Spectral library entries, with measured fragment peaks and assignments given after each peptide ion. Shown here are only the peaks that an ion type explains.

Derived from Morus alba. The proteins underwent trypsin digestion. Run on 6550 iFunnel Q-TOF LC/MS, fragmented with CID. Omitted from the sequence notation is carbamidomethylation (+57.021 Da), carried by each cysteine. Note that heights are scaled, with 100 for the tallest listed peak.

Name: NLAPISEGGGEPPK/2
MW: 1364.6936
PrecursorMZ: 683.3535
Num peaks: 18
70.063 6 imm. P
200.139 11 a2
228.133 100 b2
281.160 9 b3-H2O
282.144 7 b3-NH3
299.172 63 b3
341.215 19 y3
396.221 9 b4
492.273 9 b5-NH3
510.266 3 y5-NH3
534.274 42 y11^2
569.794 25 y12^2
641.320 10 y7
770.380 4 y8
857.407 7 y9
970.467 12 y10
1067.537 42 y11
1138.561 20 y12
Estimated probability: 99%

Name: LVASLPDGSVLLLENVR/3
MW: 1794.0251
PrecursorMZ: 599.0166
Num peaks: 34
70.063 4 imm. P
72.080 42 imm. V
86.096 100 imm. L/I
87.098 5 imm. L/I 13C
175.117 5 y1
185.163 16 a2
186.169 5 a2 13C
213.160 19 b2
274.181 4 y2
284.195 4 b3
315.686 4 y5^2
371.223 4 b4
372.223 10 y6^2
388.225 11 y3
428.764 6 y7^2
466.305 3 b5-H2O
484.306 5 b5
517.269 25 y4
569.292 3 PDGSVL internal
613.318 3 y5-NH3
630.356 49 y5
656.364 11 y12^2
656.868 15 y12^2 13C
712.901 4 y13^2
743.438 24 y6
782.933 2 y15-H2O^2
791.946 5 y15^2
822.427 6 b9-H2O
840.436 3 b9
856.520 12 y7
921.510 4 b10-H2O
939.513 10 b10
1034.592 4 b11-H2O
1052.595 3 b11
Estimated probability: 99%